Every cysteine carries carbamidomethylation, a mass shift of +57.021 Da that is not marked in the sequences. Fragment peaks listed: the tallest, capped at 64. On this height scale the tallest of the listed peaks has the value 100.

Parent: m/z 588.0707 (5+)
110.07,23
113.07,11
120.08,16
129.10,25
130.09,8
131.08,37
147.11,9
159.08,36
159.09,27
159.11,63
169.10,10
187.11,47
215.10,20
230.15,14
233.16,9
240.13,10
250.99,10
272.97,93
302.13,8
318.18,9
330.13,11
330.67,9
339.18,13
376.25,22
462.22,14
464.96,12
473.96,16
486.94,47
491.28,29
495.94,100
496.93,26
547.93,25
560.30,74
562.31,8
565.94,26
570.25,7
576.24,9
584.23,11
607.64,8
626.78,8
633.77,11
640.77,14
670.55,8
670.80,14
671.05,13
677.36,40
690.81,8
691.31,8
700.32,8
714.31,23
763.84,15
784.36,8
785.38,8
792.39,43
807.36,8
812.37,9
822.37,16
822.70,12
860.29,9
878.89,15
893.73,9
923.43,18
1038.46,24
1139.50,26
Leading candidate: ASVDVDMHM[Oxidation]DLHGLFITDMDWDTKK 50% / ASVDVDM[Oxidation]HMDLHGLFITDMDWDTKK 45%
Localization is not certain.
Species: Homo sapiens
Fragment annotation (best match):
immonium H 110.07
immonium F 120.08
y1-H2O 129.10
y1-NH3 130.09
a2 131.08
y1 147.11
b2 159.08
immonium W 159.09
a3 230.15
b3-H2O 240.13
internal-SVD 302.13
internal-GLF 318.18
internal-DVD 330.13
y5-NH3++ 330.67
y5++ 339.18
y3 376.25
y7++ 462.22
y4 491.28
y9++ 570.25
y5 677.36
y13++ 785.38
y6 792.39
y20+++ 822.37
y22+++ 893.73
y7 923.43
y8 1038.46
y9 1139.50

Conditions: Biological source: Homo sapiens. The digestion used trypsin. The method of fragmentation was HCD.